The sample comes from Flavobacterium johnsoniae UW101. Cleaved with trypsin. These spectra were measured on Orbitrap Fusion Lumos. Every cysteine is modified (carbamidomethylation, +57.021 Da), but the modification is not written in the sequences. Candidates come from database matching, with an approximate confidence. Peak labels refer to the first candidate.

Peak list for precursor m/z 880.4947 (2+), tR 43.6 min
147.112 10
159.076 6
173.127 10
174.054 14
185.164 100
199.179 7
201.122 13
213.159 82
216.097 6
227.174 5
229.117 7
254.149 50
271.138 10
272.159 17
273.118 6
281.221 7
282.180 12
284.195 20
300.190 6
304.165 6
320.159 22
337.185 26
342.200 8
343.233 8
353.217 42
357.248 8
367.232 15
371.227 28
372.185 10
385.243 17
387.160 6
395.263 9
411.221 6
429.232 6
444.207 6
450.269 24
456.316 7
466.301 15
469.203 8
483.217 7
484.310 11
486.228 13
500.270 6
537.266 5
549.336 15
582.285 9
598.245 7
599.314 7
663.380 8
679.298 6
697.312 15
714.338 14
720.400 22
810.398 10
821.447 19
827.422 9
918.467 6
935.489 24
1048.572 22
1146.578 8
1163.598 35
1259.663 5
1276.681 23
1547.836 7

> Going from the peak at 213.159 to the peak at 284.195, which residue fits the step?
Subtraction gives 71.036, which matches the residue mass of alanine (A) (71.037).

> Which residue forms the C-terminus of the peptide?
Lysine, i.e. K.

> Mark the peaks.
a2 at 185.16, b2 at 213.16, internal-IAS-H2O at 254.15, b4-H2O at 353.22, y10 at 1163.60, b4 at 371.23, y2 at 337.19, y3 at 450.27, y8 at 935.49, y11 at 1276.68, y9 at 1048.57, y2-NH3 at 320.16, y6 at 720.40, b3 at 284.20, y7 at 821.45, internal-IASL at 385.24, internal-IAS at 272.16, b5-H2O at 466.30, y4 at 549.34, internal-SL at 201.12, b5 at 484.31, internal-GNV at 271.14, y1 at 147.11, internal-SL-CO at 173.13, internal-TGNV at 372.19, y10-NH3 at 1146.58, y5 at 663.38, a4 at 343.23, internal-LID at 342.20, y14 at 1547.84, internal-ID at 229.12, a5 at 456.32, internal-LI-CO at 199.18, internal-NTGN at 387.16, internal-SLID at 429.23, y8-NH3 at 918.47, internal-LW(kyn) at 304.17, internal-NTG at 273.12, internal-NT at 216.10, internal-AS at 159.08, internal-DLNT at 444.21, internal-LI at 227.17, y11-NH3 at 1259.66

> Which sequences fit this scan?
  VIASLIDLNTGNVLW(kyn)K, strong, 90%

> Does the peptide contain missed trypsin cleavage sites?
It has none.

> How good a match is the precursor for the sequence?
The deviation from the calculated m/z of 880.5013 is -7.5 ppm.

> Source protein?
Pyrrolo-quinoline quinone repeat domain-containing protein (Fjoh_0237, A5FNF3), residues 157 to 172.

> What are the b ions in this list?
b2, b3, b4 and b5.